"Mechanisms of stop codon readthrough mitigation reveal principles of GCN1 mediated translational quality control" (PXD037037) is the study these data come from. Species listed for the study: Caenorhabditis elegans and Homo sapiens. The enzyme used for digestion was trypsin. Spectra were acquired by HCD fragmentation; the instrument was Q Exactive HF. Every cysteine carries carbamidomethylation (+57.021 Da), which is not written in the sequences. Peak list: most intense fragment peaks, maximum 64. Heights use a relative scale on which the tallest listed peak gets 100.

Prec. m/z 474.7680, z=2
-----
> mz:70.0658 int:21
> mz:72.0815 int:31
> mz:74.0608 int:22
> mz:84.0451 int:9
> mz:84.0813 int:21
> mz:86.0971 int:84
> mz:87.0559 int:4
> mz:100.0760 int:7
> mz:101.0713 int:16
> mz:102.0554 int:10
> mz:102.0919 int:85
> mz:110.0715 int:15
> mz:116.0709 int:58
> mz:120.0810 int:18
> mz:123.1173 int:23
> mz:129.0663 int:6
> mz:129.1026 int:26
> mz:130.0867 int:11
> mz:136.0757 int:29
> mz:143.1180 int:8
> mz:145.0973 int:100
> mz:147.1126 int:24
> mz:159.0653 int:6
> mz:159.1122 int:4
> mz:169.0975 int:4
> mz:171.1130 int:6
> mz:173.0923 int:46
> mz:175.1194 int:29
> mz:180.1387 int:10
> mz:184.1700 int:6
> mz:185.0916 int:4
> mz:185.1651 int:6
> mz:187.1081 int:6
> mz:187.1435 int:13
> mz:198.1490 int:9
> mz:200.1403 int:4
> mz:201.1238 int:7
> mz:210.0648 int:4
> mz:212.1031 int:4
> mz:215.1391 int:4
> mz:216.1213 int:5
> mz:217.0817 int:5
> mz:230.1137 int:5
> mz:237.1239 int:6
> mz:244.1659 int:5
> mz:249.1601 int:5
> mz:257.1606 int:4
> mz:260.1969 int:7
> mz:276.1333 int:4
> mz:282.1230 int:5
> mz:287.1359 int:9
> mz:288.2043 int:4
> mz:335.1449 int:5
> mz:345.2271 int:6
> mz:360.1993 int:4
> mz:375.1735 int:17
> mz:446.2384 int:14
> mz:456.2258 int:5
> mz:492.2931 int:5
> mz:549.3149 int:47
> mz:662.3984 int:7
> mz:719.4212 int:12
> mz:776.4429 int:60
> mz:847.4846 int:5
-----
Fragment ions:
175.1194: y1
345.2271: y3
492.2931: y4
549.3149: y5
662.3984: y6
719.4212: y7
776.4429: y8
847.4846: y9
173.0923: b2
230.1137: b3
287.1359: b4
257.1606: y2-NH3
212.1031: b3-H2O
74.0608: a1
145.0973: a2
101.0713: AG-CO internal
129.0663: AG internal
143.1180: GI-CO internal
171.1130: GI internal
276.1333: GFA internal
72.0815: imm V
86.0971: imm L/I
120.0810: imm F
ID: TAGGIGFAVR
Confidence: 0.99
Mass error: +2.7 ppm
Matched intensity: 51%
Bonds covered: 8 of 9